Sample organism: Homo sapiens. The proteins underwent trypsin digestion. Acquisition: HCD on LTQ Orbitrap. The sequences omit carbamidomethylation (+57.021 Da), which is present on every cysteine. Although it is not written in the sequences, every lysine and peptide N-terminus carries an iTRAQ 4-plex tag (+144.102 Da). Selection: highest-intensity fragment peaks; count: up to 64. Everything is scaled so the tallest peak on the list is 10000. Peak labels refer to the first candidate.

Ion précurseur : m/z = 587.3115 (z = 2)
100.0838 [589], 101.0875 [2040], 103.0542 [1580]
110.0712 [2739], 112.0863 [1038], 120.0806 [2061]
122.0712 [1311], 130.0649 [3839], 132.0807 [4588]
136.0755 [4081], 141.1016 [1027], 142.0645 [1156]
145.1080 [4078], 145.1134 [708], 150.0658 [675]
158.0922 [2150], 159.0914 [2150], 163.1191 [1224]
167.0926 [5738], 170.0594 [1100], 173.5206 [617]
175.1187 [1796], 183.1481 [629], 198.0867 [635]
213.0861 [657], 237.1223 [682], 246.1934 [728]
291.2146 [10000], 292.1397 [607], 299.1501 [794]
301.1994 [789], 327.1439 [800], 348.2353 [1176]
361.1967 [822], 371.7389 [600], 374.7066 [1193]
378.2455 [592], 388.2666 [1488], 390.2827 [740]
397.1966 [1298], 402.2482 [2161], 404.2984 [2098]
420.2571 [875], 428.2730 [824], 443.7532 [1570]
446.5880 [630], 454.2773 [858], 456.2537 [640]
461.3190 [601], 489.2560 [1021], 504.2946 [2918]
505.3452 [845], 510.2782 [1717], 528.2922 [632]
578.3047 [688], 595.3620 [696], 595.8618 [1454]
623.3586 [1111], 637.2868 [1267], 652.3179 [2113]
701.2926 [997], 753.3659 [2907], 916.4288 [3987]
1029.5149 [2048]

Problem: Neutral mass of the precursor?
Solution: 1172.608 Da, the result of (m/z minus 1.00728) times 2.

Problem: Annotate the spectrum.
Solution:
175.12	y1
361.20	y2
489.26	y3
652.32	y4
753.37	y5
916.43	y6
158.09	y1-NH3
504.29	b3-H2O
578.30	precursor-H2O(2+)
112.09	imm R-NH3
136.08	imm Y
159.09	imm W
145.11	tag ion

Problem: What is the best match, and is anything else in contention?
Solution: IYTYQWR, 99%